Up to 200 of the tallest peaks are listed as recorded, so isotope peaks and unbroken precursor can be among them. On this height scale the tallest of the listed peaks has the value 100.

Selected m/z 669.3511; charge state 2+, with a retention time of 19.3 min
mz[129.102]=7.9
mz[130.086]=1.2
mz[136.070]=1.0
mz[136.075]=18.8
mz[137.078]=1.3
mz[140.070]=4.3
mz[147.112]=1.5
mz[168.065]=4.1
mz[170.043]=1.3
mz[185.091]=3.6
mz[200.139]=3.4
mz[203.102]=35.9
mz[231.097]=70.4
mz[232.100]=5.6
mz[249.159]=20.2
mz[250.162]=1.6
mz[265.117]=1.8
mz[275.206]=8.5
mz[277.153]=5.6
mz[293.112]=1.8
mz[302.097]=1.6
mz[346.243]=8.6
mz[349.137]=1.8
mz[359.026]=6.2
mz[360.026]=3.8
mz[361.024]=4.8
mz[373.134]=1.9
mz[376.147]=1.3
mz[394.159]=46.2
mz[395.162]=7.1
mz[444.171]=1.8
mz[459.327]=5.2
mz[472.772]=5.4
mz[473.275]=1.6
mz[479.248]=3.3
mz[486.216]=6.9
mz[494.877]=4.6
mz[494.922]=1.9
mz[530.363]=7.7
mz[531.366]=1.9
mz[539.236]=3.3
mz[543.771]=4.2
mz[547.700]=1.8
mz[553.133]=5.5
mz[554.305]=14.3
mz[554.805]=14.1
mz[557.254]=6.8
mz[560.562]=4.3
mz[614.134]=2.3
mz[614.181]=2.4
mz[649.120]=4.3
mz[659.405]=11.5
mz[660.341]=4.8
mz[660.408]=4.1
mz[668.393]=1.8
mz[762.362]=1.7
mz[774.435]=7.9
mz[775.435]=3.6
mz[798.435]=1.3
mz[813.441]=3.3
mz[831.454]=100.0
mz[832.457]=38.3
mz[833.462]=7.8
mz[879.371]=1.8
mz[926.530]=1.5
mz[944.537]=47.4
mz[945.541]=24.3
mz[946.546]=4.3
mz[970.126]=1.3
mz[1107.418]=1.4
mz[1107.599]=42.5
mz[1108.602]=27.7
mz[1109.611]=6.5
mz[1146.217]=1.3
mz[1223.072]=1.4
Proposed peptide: TEYIGDEALAKK (99%)
PTMs: none
Formula: C59H96N14O21
Calculated mass: 1336.6874 Da
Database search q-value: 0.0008
Protein: Actin (SS50377_15845, V6LIA4)
Stretches of unproven order: T1-E2
Peak annotations:
ion	m/z
y1-H2O	129.102
y1-NH3	130.086
Y immonium	136.075
Y immonium M+1	137.078
y1	147.112
int. AK	200.139
a2	203.102
b2	231.097
b2 M+1	232.100
int. YI-CO	249.159
int. YI-CO M+1	250.162
int. EY-CO	265.117
y2	275.206
int. YI	277.153
int. EY	293.112
int. GDE	302.097
y3	346.243
int. GDEA	373.134
b3-H2O	376.147
b3	394.159
b3 M+1	395.162
y4	459.327
y9 2+	472.772
y9 2+ M+1	473.275
y5	530.363
y5 M+1	531.366
y10 2+	554.305
y10 2+ M+1	554.805
y6	659.405
p-H2O 2+	660.341
y6 M+1	660.408
y7	774.435
y7 M+1	775.435
y8-H2O	813.441
y8	831.454
y8 M+1	832.457
y8 M+2	833.462
b8	879.371
y9-H2O	926.530
y9	944.537
y9 M+1	945.541
y9 M+2	946.546
y10	1107.599
y10 M+1	1108.602
y10 M+2	1109.611

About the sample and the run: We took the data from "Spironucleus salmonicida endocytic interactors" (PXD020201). The sample was sourced from Spironucleus salmonicida. Recorded for this sample: extract: native anti-HA co-immunoprecipitation eluate. The protein sample was treated with trypsin for digestion. Note that the instrument was Orbitrap Fusion Lumos.